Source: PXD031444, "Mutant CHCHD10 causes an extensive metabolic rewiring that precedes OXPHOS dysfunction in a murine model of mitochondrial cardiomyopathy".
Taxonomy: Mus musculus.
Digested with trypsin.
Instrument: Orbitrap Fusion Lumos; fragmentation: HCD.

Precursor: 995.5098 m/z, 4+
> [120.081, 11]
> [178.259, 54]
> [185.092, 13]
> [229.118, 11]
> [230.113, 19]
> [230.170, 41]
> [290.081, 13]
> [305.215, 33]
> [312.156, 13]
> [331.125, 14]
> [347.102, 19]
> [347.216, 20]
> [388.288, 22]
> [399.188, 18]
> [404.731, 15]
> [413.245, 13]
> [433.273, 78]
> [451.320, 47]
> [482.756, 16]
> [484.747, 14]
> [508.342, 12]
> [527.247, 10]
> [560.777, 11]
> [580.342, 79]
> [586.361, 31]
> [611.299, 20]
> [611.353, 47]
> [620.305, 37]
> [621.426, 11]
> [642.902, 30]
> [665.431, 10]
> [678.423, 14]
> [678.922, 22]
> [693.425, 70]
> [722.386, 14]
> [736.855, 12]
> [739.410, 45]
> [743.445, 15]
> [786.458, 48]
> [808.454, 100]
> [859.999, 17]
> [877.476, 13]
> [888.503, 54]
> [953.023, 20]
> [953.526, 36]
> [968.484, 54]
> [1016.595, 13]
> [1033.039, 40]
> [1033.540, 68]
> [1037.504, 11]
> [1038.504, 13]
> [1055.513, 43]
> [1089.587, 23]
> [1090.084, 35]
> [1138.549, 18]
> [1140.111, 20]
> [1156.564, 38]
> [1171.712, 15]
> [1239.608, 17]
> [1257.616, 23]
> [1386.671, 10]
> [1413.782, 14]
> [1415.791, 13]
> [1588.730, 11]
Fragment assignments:
451.320 → y(1) +K(tmtpro)
611.353 → y(2) +C(cam)
739.410 → y(3) +Q
1171.712 → y(4) +K(tmtpro)
586.361 → y(4)++
642.902 → y(5)++ +L
678.423 → y(6)++ +A
786.458 → y(8)++ +SE
859.999 → y(9)++ +F
888.503 → y(10)++ +G
953.023 → y(11)++ +E
1033.039 → y(12)++ +C(cam)
1089.587 → y(13)++ +L
1140.111 → y(14)++ +T
433.273 → b(1) +(tmtpro)-Q
580.342 → b(2) +F
693.425 → b(3) +L
808.454 → b(4) +D
968.484 → b(5) +C(cam)
1055.513 → b(6) +S
1156.564 → b(7) +T
1257.616 → b(8) +T
722.386 → y(3)-NH3
1037.504 → b(6)-H2O
1138.549 → b(7)-H2O
1239.608 → b(8)-H2O
665.431 → a(3)
229.118 → int. LD
230.113 → int. TQ
290.081 → int. C(cam)E
331.125 → int. QSD
347.102 → int. C(cam)EG
120.081 → immonium F
305.215 → tag ion
678.922 → y(6)++ isotope
953.526 → y(11)++ isotope
1033.540 → y(12)++ isotope
1038.504 → b(6)-H2O isotope
1090.084 → y(13)++ isotope
Candidates, best first:
* (tmtpro)-QFLDC(cam)STTQSDLTLC(cam)EGFSEALK(tmtpro)QC(cam)K(tmtpro) (prob. 99%)
Theoretical neutral mass: 3977.9995 Da | Precursor error: +2.7 ppm | Intensity explained: 75% | Cleavages seen: 21 of 25 | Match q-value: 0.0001 | Neutral mass: 3978.010 Da